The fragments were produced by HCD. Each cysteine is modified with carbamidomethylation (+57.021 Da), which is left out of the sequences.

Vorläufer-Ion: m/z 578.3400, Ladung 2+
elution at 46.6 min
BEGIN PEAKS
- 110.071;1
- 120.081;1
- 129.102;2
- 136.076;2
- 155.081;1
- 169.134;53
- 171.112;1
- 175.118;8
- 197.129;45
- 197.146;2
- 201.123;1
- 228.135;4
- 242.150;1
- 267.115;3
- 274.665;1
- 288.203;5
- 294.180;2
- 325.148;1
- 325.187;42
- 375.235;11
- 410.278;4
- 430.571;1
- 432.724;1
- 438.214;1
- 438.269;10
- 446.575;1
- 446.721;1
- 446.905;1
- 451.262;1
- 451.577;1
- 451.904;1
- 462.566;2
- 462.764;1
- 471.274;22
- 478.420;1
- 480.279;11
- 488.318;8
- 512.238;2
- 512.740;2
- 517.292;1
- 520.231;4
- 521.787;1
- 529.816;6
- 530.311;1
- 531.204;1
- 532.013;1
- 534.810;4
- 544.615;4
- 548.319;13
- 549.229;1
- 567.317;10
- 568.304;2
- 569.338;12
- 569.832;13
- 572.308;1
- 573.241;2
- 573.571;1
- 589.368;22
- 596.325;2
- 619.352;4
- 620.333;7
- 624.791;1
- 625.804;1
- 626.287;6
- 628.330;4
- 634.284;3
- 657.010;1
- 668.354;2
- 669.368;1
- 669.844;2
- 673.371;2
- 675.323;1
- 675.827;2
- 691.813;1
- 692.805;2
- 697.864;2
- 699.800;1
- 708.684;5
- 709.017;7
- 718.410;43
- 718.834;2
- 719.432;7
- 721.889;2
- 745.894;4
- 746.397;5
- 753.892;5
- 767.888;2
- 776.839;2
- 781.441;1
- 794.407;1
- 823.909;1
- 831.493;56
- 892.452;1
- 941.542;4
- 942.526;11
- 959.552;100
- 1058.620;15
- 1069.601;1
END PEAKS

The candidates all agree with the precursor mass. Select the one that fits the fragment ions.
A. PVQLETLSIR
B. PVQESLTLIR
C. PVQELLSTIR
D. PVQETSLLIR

A

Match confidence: very strong
Assigned peaks: y1 = 175.118 | y2 = 288.203 | y3 = 375.235 | y4 = 488.318 | y5 = 589.368 | y6 = 718.410 | y7 = 831.493 | y8 = 959.552 | y8^2+ = 480.279 | y9 = 1058.620 | y9^2+ = 529.816 | b2 = 197.129 | b3 = 325.187 | b4 = 438.269 | b5 = 567.317 | b6 = 668.354 | b7 = 781.441 | y8-H2O = 941.542 | y8-NH3 = 942.526 | y8-H2O^2+ = 471.274 | a2 = 169.134 | a4 = 410.278 | p-H2O^2+ = 569.338 | p-NH3^2+ = 569.832 | internal LS = 201.123 | internal VQ = 228.135 | internal QL = 242.150